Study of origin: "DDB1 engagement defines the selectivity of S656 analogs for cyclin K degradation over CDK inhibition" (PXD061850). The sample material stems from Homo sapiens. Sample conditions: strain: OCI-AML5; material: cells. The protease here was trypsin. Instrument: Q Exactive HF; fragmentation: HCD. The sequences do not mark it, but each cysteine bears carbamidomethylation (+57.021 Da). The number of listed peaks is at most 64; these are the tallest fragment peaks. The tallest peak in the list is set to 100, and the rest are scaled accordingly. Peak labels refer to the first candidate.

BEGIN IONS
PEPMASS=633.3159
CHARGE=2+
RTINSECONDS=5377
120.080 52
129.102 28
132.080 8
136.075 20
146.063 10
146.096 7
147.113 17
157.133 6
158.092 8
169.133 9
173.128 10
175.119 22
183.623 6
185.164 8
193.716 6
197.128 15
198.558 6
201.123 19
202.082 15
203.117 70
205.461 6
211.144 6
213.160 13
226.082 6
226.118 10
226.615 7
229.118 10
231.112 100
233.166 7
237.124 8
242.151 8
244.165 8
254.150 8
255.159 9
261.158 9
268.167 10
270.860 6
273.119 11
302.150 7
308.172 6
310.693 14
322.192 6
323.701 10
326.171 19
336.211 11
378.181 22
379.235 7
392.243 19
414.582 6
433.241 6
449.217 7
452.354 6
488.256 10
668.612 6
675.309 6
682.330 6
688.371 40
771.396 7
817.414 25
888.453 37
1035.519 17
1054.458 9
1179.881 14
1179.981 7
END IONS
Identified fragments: y1 (175.119), y4 (488.256), y6 (688.371), y7 (817.414), y8 (888.453), y9 (1035.519), b2 (231.112), b3 (378.181), b4 (449.217), y1-NH3 (158.092), a1 (146.096), a2 (203.117), int SI-CO (173.128), int SI (201.123), imm F (120.080)
Matches:
1) (+26.02)-FGFAESIANQR, probable
PTMs: an acetaldehyde adduct on the N-terminus
Monoisotopic mass: 1264.6200 Da
Error: -2.2 ppm
Share of listed intensity explained: 49%
Backbone bonds with an ion: 6 of 10
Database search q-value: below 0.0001
Taxon: Homo sapiens
Order taken from the database: F1-G2, S6-I7, A8-Q10